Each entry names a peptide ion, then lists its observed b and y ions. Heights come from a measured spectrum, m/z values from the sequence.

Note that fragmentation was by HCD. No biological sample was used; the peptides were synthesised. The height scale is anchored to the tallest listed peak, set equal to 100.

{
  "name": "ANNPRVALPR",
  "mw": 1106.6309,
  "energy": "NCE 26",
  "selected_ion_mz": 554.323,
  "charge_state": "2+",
  "peakList": [[175.119, 54, "y1"], [186.087, 27, "b2"], [272.172, 34, "y2"], [385.256, 13, "y3"], [404.761, 51, "y7(2+)"], [836.474, 100, "b8"], [933.526, 27, "b9"]]
}

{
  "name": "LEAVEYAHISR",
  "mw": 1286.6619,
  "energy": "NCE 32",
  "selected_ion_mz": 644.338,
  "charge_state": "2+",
  "peakList": [[175.119, 8, "y1"], [243.134, 100, "b2"], [262.151, 17, "y2"], [292.169, 2, "y5(2+)"], [314.171, 73, "b3"], [373.701, 7, "y6(2+)"], [375.235, 14, "y3"], [413.239, 6, "b4"], [438.222, 10, "y7(2+)"], [487.756, 14, "y8(2+)"], [512.294, 29, "y4"], [523.275, 22, "y9(2+)"], [542.282, 2, "b5"], [583.331, 38, "y5"], [587.796, 9, "y10(2+)"], [705.345, 1, "b6"], [746.394, 57, "y6"], [776.383, 1, "b7"], [875.437, 81, "y7"], [913.441, 2, "b8"], [974.505, 30, "y8"], [1026.526, 1, "b9"], [1045.542, 52, "y9"], [1113.557, 1, "b10"], [1174.585, 8, "y10"]]
}

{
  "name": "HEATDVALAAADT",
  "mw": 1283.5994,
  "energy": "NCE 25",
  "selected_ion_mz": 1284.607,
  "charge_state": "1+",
  "peakList": [[554.221, 15, "b5"], [653.289, 33, "b6"], [724.326, 47, "b7"], [837.410, 67, "b8"], [908.447, 100, "b9"], [979.484, 92, "b10"], [1050.521, 77, "b11"], [1165.548, 81, "b12"]]
}

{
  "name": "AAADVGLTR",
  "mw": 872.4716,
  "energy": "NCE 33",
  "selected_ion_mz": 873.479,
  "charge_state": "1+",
  "peakList": [[143.081, 1, "b2"], [175.119, 17, "y1"], [276.167, 4, "y2"], [329.146, 9, "b4"], [389.251, 2, "y3"], [428.214, 3, "b5"], [446.272, 6, "y4"], [485.235, 8, "b6"], [545.341, 100, "y5"], [598.320, 4, "b7"], [660.367, 4, "y6"]]
}

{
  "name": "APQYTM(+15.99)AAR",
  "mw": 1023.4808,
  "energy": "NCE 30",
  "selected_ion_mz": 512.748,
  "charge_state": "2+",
  "peakList": [[169.097, 15, "b2"], [175.119, 5, "y1"], [246.156, 3, "y2"], [283.142, 2, "y5(2+)"], [297.156, 6, "b3"], [317.193, 8, "y3"], [428.703, 2, "y7(2+)"], [460.219, 5, "b4"], [464.229, 7, "y4"], [477.229, 100, "y8(2+)"], [561.267, 1, "b5"], [565.276, 25, "y5"], [728.340, 48, "y6"], [779.339, 1, "b7"], [856.398, 38, "y7"], [953.451, 2, "y8"]]
}

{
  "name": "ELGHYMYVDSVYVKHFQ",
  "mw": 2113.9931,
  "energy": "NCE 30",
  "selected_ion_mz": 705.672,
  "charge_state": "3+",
  "peakList": [[147.076, 60, "y1"], [294.145, 35, "y2"], [329.687, 5, "y5(2+)"], [411.219, 26, "y6(2+)"], [431.204, 56, "y3"], [437.214, 6, "b4"], [460.753, 13, "y7(2+)"], [504.269, 16, "y8(2+)"], [554.742, 5, "b9(2+)"], [559.299, 48, "y4"], [561.783, 6, "y9(2+)"], [600.278, 9, "b5"], [611.317, 4, "y10(2+)"], [658.367, 45, "y5"], [692.848, 5, "y11(2+)"], [731.318, 13, "b6"], [821.430, 100, "y6"], [839.900, 7, "y13(2+)"], [894.381, 26, "b7"], [920.499, 31, "y7"], [936.941, 7, "y15(2+)"], [993.450, 10, "b8"], [1007.531, 9, "y8"], [1108.477, 8, "b9"], [1122.558, 12, "y9"], [1195.509, 9, "b10"]]
}

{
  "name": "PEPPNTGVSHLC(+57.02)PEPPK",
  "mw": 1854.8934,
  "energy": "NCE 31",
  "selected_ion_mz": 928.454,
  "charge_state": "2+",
  "peakList": [[147.113, 1, "y1"], [227.103, 10, "b2"], [244.166, 10, "y2"], [324.155, 6, "b3"], [341.218, 50, "y3"], [532.763, 3, "y9(2+)"], [567.314, 8, "y5"], [645.301, 4, "b12(2+)"], [693.827, 1, "b13(2+)"], [718.354, 3, "y13(2+)"], [727.344, 5, "y6"], [766.880, 10, "y14(2+)"], [815.406, 100, "y15(2+)"], [840.428, 3, "y7"], [977.487, 2, "y8"], [1064.519, 8, "y9"], [1220.609, 4, "y11"], [1289.594, 19, "b12"], [1515.690, 2, "b14"], [1532.753, 4, "y14"]]
}

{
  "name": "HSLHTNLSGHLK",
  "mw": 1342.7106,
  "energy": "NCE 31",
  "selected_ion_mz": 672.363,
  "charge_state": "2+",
  "peakList": [[147.113, 14, "y1"], [225.098, 100, "b2"], [260.197, 30, "y2"], [338.182, 33, "b3"], [345.670, 1, "b6(2+)"], [397.256, 12, "y3"], [402.212, 1, "b7(2+)"], [445.728, 2, "b8(2+)"], [454.277, 15, "y4"], [474.238, 10, "b9(2+)"], [475.241, 16, "b4"], [503.775, 26, "y9(2+)"], [541.309, 23, "y5"], [542.768, 87, "b10(2+)"], [560.317, 9, "y10(2+)"], [576.289, 12, "b5"], [599.310, 26, "b11(2+)"], [603.833, 39, "y11(2+)"], [690.332, 7, "b6"], [768.436, 24, "y7"], [803.416, 13, "b7"], [869.484, 57, "y8"], [890.448, 7, "b8"], [947.469, 40, "b9"], [1006.543, 65, "y9"], [1084.528, 16, "b10"], [1119.627, 52, "y10"], [1197.612, 2, "b11"], [1206.659, 32, "y11"]]
}

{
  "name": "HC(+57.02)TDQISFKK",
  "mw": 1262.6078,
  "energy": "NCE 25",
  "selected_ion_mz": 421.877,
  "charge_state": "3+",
  "peakList": [[147.113, 20, "y1"], [255.158, 8, "y4(2+)"], [257.589, 3, "b4(2+)"], [275.208, 14, "y2"], [298.097, 10, "b2"], [311.700, 5, "y5(2+)"], [321.619, 8, "b5(2+)"], [399.145, 3, "b3"], [509.308, 100, "y4"], [514.171, 38, "b4"], [563.782, 7, "y9(2+)"], [622.392, 22, "y5"], [642.230, 72, "b5"], [750.451, 4, "y6"]]
}

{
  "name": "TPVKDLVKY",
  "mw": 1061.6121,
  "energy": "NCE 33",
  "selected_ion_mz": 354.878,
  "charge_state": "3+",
  "peakList": [[182.081, 71, "y1"], [199.108, 13, "b2"], [261.668, 2, "y4(2+)"], [271.153, 1, "b5(2+)"], [298.176, 6, "b3"], [310.176, 100, "y2"], [383.229, 14, "y6(2+)"], [409.245, 28, "y3"], [432.763, 19, "y7(2+)"], [481.289, 14, "y8(2+)"], [522.329, 14, "y4"], [541.298, 4, "b5"], [637.356, 25, "y5"], [654.382, 2, "b6"], [765.451, 39, "y6"], [864.519, 9, "y7"]]
}

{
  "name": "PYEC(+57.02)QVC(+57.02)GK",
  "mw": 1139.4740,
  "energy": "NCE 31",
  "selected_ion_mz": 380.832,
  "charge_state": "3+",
  "peakList": [[147.113, 46, "y1"], [204.134, 30, "y2"], [261.123, 27, "b2"], [364.165, 100, "y3"], [390.166, 24, "b3"], [440.686, 3, "y7(2+)"], [522.218, 15, "y8(2+)"], [777.324, 3, "b6"]]
}

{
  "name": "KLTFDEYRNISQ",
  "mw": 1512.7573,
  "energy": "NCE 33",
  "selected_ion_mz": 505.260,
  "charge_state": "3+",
  "peakList": [[147.076, 100, "y1"], [234.108, 29, "y2"], [242.186, 16, "b2"], [303.168, 2, "b5(2+)"], [343.234, 7, "b3"], [490.302, 4, "b4"], [527.272, 9, "b8(2+)"], [584.293, 71, "b9(2+)"], [605.329, 10, "b5"], [617.337, 6, "y5"], [640.835, 21, "b10(2+)"], [684.351, 22, "b11(2+)"], [734.372, 4, "b6"], [780.400, 5, "y6"], [1167.579, 3, "b9"]]
}